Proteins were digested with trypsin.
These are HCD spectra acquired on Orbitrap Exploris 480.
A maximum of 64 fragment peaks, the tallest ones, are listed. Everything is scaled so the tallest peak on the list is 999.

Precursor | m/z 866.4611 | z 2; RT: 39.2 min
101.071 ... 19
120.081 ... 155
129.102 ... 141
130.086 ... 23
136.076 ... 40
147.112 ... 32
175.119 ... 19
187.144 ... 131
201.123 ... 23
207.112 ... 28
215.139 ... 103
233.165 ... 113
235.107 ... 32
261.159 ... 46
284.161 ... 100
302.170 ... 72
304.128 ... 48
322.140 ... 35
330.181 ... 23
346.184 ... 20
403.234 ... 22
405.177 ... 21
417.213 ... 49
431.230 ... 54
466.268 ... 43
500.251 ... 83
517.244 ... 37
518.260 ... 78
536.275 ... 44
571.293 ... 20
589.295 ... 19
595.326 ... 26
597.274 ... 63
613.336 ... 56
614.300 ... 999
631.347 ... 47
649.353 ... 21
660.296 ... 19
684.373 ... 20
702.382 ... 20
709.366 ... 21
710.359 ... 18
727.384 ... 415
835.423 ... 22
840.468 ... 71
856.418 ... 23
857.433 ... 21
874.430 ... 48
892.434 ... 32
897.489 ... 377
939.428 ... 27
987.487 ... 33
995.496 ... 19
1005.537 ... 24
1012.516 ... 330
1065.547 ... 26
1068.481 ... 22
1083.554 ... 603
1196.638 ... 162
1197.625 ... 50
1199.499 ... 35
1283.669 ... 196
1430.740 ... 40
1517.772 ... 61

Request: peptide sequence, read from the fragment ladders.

The neutral mass calculated from the precursor m/z 866.4611 and charge 2+ is 1730.908 Da.

y ions read from the C-terminal end; the starting point is water plus a proton (19.018):
y1 175.119: +156.101 = R
y3 346.184: +171.065 = a gap that may be G + N (this step gives no order)
y5 517.244: +171.060 = a gap that may be G + N (this step gives no order)
y6 614.300: +97.056 = P
y7 727.384: +113.084 = L/I
y8 840.468: +113.084 = L/I
y9 897.489: +57.021 = G
y10 1012.516: +115.027 = D
y11 1083.554: +71.038 = A
y12 1196.638: +113.084 = L/I
y13 1283.669: +87.031 = S
y14 1430.740: +147.071 = F
y15 1517.772: +87.032 = S
Step from the final y ion to the whole peptide (MH+): 214.14 = a gap that may be L/I + T (this step gives no order)

b ladder from the N-terminus, baseline proton = 1.007:
b2 215.139: +214.132 = a gap that may be L/I + T (this step gives no order)
b3 302.170: +87.031 = S
b5 536.275: +234.105 = a gap that may be A + Y, or F + S, or H + P (this step gives no order)
b6 649.353: +113.078 = L/I
b ion 835.423: +186.070 = a gap that may be W, or A + D, or E + G (this step gives no order)
b ion 892.434: +57.011 = G

These singly charged ions give only part of the sequence: [gap 214.132]SFSLADGLLP[gap 171.060][gap 171.065]R. Mass does not tell L from I, so L stands for either.

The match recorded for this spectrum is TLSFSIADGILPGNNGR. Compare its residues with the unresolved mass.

214.132 = TL (calculated 214.132)
171.060 = GN (calculated 171.064)
171.065 = NG (calculated 171.064)
Total: 1730.895 Da calculated, 1730.908 Da from the precursor.

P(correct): 90%
Explained peaks: 120.081 is imm F, 175.119 is y1, 187.144 is a2, 201.123 is internal LS, 207.112 is internal SF-28, 215.139 is b2, 235.107 is internal SF, 284.161 is b3-18, 302.170 is b3, 304.128 is internal SFS-18, 322.140 is internal SFS, 346.184 is y3, 431.230 is b4-18, 517.244 is y5, 518.260 is b5-18, 536.275 is b5, 597.274 is y6-17, 614.300 is y6, 631.347 is b6-18, 649.353 is b6, 702.382 is b7-18, 710.359 is y7-17, 727.384 is y7, 835.423 is b8, 840.468 is y8, 874.430 is b9-18, 892.434 is b9, 897.489 is y9, 995.496 is y10-17, 1012.516 is y10, 1065.547 is y11-18, 1083.554 is y11, 1196.638 is y12, 1283.669 is y13, 1430.740 is y14, 1517.772 is y15